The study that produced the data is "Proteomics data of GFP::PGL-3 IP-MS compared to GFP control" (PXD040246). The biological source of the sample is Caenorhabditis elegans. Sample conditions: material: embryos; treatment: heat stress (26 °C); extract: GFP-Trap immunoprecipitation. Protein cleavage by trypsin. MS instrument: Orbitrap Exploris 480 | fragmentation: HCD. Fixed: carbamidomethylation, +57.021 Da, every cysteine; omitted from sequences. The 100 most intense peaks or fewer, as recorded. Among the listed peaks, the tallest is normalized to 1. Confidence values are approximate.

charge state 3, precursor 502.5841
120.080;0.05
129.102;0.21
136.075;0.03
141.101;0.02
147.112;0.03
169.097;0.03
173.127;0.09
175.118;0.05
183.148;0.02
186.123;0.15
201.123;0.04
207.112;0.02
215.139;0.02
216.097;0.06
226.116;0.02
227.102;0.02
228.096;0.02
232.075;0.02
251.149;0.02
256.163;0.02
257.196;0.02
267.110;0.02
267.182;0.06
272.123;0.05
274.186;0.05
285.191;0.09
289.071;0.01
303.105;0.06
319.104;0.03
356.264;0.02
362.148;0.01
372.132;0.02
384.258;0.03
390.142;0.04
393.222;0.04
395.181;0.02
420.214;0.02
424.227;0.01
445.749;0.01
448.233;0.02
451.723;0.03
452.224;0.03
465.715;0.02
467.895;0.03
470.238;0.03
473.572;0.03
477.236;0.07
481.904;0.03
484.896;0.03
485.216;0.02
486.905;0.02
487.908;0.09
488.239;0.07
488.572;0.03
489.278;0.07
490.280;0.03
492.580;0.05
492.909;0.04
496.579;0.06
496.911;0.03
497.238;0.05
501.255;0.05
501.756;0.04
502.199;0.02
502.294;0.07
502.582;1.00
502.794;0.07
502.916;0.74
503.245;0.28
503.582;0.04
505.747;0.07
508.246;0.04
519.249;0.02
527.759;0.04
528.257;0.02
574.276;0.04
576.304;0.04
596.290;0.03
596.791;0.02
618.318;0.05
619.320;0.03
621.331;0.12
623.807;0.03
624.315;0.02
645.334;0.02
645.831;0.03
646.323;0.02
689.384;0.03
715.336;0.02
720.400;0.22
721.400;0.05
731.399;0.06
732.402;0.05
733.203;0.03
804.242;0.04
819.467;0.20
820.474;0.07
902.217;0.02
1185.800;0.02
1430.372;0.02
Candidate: SQVHDIVLVGGSTR, carrying a calcium ion in place of two protons (+37.947 Da) at an undetermined site, 0.40
Measured neutral mass: 1504.730 Da
Explained peaks: 502.582 -> p(3+) | 502.916 -> p(3+) M+1 | 503.245 -> p(3+) M+2 | 477.236 -> y(5) | 303.105 -> b(5)(2+) | 216.097 -> b(2) | 496.579 -> p-18(3+) | 175.118 -> y(1) | 503.582 -> p(3+) M+3 | 527.759 -> y(10)(2+) | 576.304 -> y(6) | 596.290 -> y(11)(2+) | 645.831 -> y(12)(2+) | 689.384 -> y(7) | 496.911 -> p-18(3+) M+1 | 473.572 -> y(13)(3+) | 596.791 -> y(11)(2+) M+1 | 528.257 -> y(10)(2+) M+1 | 519.249 -> y(10)-17(2+) | 420.214 -> y(4) | 465.715 -> b(8)(2+)